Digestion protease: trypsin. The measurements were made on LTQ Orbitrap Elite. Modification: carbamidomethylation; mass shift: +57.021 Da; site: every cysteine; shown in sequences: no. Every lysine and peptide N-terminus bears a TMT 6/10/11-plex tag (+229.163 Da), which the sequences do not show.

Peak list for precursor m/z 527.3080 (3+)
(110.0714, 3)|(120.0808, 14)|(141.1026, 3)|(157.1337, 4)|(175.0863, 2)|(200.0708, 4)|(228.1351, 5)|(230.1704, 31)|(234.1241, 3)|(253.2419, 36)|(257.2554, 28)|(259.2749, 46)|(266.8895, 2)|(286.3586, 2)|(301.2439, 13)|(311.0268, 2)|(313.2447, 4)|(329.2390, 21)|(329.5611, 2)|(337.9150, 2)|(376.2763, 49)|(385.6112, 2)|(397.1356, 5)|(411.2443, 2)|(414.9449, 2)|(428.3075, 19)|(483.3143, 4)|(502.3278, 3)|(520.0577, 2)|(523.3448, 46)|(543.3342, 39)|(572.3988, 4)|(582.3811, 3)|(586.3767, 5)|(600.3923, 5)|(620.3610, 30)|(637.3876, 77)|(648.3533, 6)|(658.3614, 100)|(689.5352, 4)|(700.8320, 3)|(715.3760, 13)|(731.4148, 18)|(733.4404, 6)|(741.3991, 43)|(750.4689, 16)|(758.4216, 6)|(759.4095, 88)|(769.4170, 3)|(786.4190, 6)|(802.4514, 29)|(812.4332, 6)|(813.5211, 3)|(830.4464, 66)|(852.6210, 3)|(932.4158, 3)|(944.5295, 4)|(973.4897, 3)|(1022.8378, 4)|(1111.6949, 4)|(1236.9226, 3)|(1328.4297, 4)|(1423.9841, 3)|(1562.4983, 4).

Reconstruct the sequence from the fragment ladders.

For the precursor at m/z 527.3080 in charge state 3+, the neutral mass is 1578.902 Da.

Stepping through the y ions from the C-terminus, beginning from water plus a proton (19.018):
y1 376.2763: +357.2585 = K(+229.16)
y2 523.3448: +147.0685 = F
y3 637.3876: +114.0428 = N
y4 750.4689: +113.0813 = L/I
Last y ion to whole peptide (MH+): 829.44 = a gap, left open

Starting from a proton (1.007), the b series reads from the N-terminus:
b1 329.2390: +328.2317 = V with the terminal +229.16
b2 428.3075: +99.0685 = V
b3 543.3342: +115.0267 = D
b4 658.3614: +115.0272 = D
b5 759.4095: +101.0481 = T
b6 830.4464: +71.0369 = A

Calculated mass 1578.902 Da; matched peptide VVDDTAINFK. The steps do not tell L from I, so the letters chosen there are not shown by the ladders.

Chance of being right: 0.99
Peaks accounted for:
  120.0808 immonium F
  228.1351 internal IN
  230.1704 cleaved tag
  301.2439 a1
  329.2390 b1
  376.2763 y1
  428.3075 b2
  523.3448 y2
  543.3342 b3
  620.3610 y3-NH3
  637.3876 y3
  658.3614 b4
  731.4148 a5
  733.4404 y4-NH3
  741.3991 b5-H2O
  750.4689 y4
  759.4095 b5
  802.4514 a6
  812.4332 b6-H2O
  830.4464 b6